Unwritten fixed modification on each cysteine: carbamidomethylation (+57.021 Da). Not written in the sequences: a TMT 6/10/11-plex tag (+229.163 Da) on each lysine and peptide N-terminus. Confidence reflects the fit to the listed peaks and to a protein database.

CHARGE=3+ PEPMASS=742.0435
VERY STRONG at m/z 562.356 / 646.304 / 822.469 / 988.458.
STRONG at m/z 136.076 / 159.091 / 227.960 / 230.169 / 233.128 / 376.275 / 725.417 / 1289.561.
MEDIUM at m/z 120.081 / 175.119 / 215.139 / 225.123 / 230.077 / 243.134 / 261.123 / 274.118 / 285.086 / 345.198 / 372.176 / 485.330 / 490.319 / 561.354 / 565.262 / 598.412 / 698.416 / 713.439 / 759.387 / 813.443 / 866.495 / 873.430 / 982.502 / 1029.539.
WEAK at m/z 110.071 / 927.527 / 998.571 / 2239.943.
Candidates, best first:
1) DWDLNDWDLPYWK, secure, 99%
PTMs: only the fixed ones; Chemical formula: C101[13C]8H148N20[15N]2O28; Precursor mass error: +2.0 ppm; Intensity explained: 70%; Cleavages seen: 10 of 12; Source protein: CG7409 (Dmel\CG7409, Q9VSA9); Residues: 24-36; Taxon: Drosophila melanogaster; Order not fixed by the main ion series: W2-D3, W7-D8
Annotated peaks: 562.356 (y2+), 646.304 (b3+), 822.469 (y4+), 988.458 (b6+), 159.091 (Imm-W), 376.275 (y1+), 725.417 (y3+), 233.128 (int. PY-CO), 230.169 (whole tag), 1289.561 (b8+), 136.076 (Imm-Y), 759.387 (b4+), 873.430 (b5+), 261.123 (int. PY), 345.198 (b1+), 230.077 (int. ND)

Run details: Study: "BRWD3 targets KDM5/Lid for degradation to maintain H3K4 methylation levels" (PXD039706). Species: Drosophila melanogaster. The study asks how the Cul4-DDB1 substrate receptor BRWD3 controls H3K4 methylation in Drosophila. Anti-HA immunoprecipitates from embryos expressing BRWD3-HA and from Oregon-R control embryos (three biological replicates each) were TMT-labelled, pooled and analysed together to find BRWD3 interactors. The sample: material: embryos; time: 18-24 h after egg laying; extract: anti-HA immunoprecipitation; mixed conditions: BRWD3-HA IP and Oregon-R control IP, 3 replicates each. Proteins were digested with trypsin. Instrument: Orbitrap Fusion (fragmentation by HCD).